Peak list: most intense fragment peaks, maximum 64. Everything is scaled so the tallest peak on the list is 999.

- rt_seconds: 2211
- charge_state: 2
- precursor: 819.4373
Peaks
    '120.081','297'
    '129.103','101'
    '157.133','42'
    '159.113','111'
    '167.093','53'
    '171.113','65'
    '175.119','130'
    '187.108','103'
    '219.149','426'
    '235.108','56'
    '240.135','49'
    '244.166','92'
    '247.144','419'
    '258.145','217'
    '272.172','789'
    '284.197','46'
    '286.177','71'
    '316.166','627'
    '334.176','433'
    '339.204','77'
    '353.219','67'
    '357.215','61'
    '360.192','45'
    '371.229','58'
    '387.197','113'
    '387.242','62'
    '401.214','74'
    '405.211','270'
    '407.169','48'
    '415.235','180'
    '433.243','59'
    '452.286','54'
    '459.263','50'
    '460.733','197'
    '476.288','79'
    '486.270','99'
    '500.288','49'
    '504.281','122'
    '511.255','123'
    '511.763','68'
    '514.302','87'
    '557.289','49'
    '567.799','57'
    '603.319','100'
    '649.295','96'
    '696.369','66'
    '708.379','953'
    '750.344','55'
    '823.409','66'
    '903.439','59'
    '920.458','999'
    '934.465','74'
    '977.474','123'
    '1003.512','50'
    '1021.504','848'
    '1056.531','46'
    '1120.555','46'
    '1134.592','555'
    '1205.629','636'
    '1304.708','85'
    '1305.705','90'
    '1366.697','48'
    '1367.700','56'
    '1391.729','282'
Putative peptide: VFSVAITPDH[Carbamidomethyl]LEPR - 90%
PTMs: carbamidomethylation on H10 | Formula: C74H116N20O22 | Calculated mass: 1636.8573 Da | Share of listed intensity explained: 87% | Precursor neutral mass: 1636.860 Da | Residues whose order the peaks leave open: V1-F2
Annotation:
175.119: y1
272.172: y2
401.214: y3
514.302: y4
708.379: y5
823.409: y6
920.458: y7
460.733: y7++
1021.504: y8
511.255: y8++
1134.592: y9
567.799: y9++
1205.629: y10
603.319: y10++
1391.729: y12
696.369: y12++
247.144: b2
334.176: b3
433.243: b4
504.281: b5
1366.697: b12
903.439: y7-NH3
316.166: b3-H2O
415.235: b4-H2O
486.270: b5-H2O
219.149: a2
476.288: a5
159.113: int. SV-CO
171.113: int. VA
187.108: int. SV
235.108: int. FS
240.135: int. SVA-H2O
258.145: int. SVA
284.197: int. VAI
286.177: int. AIT
371.229: int. SVAI
405.211: int. FSVA
407.169: int. PDH[Carbamidomethyl]
649.295: int. PDH[Carbamidomethyl]LE
120.081: immonium F
1367.700: b12 M+1

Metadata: Derived from Sus scrofa domesticus. Recorded for this sample: material: decellularized heart extracellular matrix hydrogel. Enzyme used for proteolysis: trypsin. The spectra come from Q Exactive HF, and fragmentation was by HCD.